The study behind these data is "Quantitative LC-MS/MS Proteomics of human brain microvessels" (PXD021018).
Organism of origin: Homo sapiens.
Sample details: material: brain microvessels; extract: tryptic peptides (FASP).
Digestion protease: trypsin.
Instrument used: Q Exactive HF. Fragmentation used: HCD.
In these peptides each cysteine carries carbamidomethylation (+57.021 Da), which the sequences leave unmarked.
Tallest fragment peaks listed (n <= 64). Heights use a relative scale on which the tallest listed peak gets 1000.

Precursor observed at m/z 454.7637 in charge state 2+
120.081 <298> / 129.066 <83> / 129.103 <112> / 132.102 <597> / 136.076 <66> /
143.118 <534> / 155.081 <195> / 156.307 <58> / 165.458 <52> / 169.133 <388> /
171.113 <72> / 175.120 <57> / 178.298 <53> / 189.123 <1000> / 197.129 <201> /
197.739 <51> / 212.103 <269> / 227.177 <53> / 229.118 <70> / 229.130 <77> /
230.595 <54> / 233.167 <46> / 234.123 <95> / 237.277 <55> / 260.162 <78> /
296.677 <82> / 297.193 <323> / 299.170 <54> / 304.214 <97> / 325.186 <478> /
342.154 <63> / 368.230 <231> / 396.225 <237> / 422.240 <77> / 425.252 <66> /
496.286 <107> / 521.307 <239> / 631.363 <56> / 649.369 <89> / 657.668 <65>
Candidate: GPLGPAGGIGL 0.99
Mods: none | Molecular formula: C41H69N11O12 | Share of listed intensity explained: 44% | Bond coverage: 5 of 10 | Protein match: Collagen alpha-3(V) chain (COL5A3, P25940) | Organism: Homo sapiens | Specificity: one end was not made by the enzyme | Residues the ladder does not order: G1-P2, L3-G4, A6-I9
Fragment assignments: 132.102 -> y1 | 155.081 -> b2 | 171.113 -> y2-H2O | 189.123 -> y2 | 297.193 -> a4 | 299.170 -> internal AGGI | 325.186 -> b4 | 396.225 -> internal PAGGI | 422.240 -> b5